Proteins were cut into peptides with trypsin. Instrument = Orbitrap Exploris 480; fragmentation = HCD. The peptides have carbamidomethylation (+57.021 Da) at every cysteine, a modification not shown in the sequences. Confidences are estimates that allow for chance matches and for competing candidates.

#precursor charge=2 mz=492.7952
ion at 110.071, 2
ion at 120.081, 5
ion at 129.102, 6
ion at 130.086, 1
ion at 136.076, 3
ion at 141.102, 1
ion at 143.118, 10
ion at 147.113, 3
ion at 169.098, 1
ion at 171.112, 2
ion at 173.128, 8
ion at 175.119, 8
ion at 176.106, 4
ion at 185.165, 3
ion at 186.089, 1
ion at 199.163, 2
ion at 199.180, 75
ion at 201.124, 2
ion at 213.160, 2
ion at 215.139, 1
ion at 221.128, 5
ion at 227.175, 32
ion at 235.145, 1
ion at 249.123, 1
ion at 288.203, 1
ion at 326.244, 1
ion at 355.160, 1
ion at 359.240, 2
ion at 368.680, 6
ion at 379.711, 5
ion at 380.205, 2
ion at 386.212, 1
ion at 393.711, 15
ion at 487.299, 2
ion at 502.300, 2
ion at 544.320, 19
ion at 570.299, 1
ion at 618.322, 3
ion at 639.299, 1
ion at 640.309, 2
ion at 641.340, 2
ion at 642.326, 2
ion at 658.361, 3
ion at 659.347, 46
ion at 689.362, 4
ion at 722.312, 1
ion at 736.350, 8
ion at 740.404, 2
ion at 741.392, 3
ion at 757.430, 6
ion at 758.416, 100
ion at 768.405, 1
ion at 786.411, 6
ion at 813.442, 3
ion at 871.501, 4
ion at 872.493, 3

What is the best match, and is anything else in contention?
  LIVN(+0.98)GQAIR [99%]

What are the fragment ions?
758.416  y7
199.180  a2
659.347  y6
227.175  b2
544.320  y5
175.119  y1
379.711  y7^2+
871.501  y8
185.165  int(IV-CO)
741.392  y7-NH3
642.326  y6-NH3
359.240  y3
487.299  y4
213.160  int(IV)
186.089  int(GQ)
326.244  b3
288.203  y2

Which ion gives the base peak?
The peak at m/z 758.416 is the ion y7, which here means the last 7 residues (VNGQAIR), charge 1+.

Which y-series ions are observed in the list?
y1, y2, y3, y4, y5, y6, y7 and y8.